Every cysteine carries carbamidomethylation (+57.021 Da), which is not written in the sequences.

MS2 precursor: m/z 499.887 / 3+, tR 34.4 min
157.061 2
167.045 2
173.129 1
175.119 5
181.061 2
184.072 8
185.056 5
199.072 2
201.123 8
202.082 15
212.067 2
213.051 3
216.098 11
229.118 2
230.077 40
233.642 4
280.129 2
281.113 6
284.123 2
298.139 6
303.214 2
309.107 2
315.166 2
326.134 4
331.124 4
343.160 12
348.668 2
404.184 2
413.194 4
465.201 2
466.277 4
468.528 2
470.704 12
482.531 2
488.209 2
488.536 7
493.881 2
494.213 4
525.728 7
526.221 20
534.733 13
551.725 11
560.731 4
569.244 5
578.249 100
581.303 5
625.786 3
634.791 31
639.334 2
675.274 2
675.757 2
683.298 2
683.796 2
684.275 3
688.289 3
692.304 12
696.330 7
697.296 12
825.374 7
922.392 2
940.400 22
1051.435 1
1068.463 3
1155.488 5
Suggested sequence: NDISQDEDDYKR
Chance of being right: 0.99
Mods: none; Elemental formula: C60H92N18O27; Calculated mass: 1496.6379 Da; Explained intensity: 81%; Bond coverage: 11 of 11; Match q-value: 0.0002; Source protein: U2 snRNP component prp10 (prp10, Q10178); Observed mass: 1496.639 Da
Ion assignments:
157.061 2 unassigned
167.045 2 unassigned
173.129 1 internal IS-CO
175.119 5 y1
181.061 2 unassigned
184.072 8 unassigned
185.056 5 unassigned
199.072 2 unassigned
201.123 8 internal IS
202.082 15 a2
212.067 2 b2-H2O
213.051 3 b2-NH3
216.098 11 internal SQ
229.118 2 internal DI
230.077 40 b2
233.642 4 y3++
280.129 2 unassigned
281.113 6 unassigned
284.123 2 unassigned
298.139 6 unassigned
303.214 2 y2
309.107 2 unassigned
315.166 2 a3
326.134 4 b3-NH3
331.124 4 internal SQD
343.160 12 b3
348.668 2 y5++
404.184 2 y6-H2O++
413.194 4 y6++
465.201 2 unassigned
466.277 4 y3
468.528 2 unassigned
470.704 12 y7++
482.531 2 unassigned
488.209 2 unassigned
488.536 7 unassigned
493.881 2 parent-H2O+++
494.213 4 parent-NH3+++
525.728 7 y8-H2O++
526.221 20 y8-NH3++
534.733 13 y8++
551.725 11 unassigned
560.731 4 unassigned
569.244 5 y9-H2O++
578.249 100 y9++
581.303 5 y4
625.786 3 y10-H2O++
634.791 31 y10++
639.334 2 unassigned
675.274 2 unassigned
675.757 2 unassigned
683.298 2 y11-H2O++
683.796 2 y11-NH3++
684.275 3 unassigned
688.289 3 unassigned
692.304 12 y11++
696.330 7 y5
697.296 12 unassigned
825.374 7 y6
922.392 2 y7-H2O
940.400 22 y7
1051.435 1 y8-NH3
1068.463 3 y8
1155.488 5 y9

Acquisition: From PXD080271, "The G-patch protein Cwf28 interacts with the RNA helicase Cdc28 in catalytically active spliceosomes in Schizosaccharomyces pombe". Organism of origin: Schizosaccharomyces pombe. Experimental condition: strain: h- cwf28-TAP::KanMX4; genotype: Cwf28 C-terminally TAP-tagged; material: tandem affinity purification eluate from cells; treatment: bait: Cwf28-TAP; medium: YE + 5S, 32 °C; extract: tandem affinity purification, tryptic digest. Digest: trypsin. The spectra come from LTQ Orbitrap Elite, and fragmentation was by HCD.